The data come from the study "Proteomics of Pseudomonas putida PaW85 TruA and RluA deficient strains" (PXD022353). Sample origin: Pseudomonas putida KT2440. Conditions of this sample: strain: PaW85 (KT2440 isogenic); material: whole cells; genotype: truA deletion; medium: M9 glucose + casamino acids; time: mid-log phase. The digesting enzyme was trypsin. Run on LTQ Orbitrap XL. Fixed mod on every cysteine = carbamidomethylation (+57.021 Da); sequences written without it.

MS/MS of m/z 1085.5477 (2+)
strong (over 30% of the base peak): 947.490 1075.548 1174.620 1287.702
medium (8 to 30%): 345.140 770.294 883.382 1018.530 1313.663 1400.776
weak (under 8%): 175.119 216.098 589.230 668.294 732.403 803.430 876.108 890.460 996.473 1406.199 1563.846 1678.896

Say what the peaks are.
175.119 [y1], 216.098 [b2], 345.140 [b3], 589.230 [b5-H2O], 732.403 [y7], 770.294 [b6], 803.430 [y8], 883.382 [b7], 890.460 [y9], 947.490 [y10], 996.473 [b8], 1018.530 [y11], 1075.548 [y12], 1174.620 [y13], 1287.702 [y14], 1400.776 [y15], 1563.846 [y16], 1678.896 [y17]

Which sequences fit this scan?
SQEFDYIIVGAGSAGNTLATR
Assignment confidence: 90%
Runners-up: none

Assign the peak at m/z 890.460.
The peak at m/z 890.460 is the ion y9, which here means the last 9 residues (SAGNTLATR), charge 1+.

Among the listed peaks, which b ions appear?
b2, b3, b6, b7 and b8.

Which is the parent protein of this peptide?
Oxygen-dependent choline dehydrogenase (betA, Q88CW6), residues 2 to 22.

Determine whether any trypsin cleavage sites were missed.
No, none.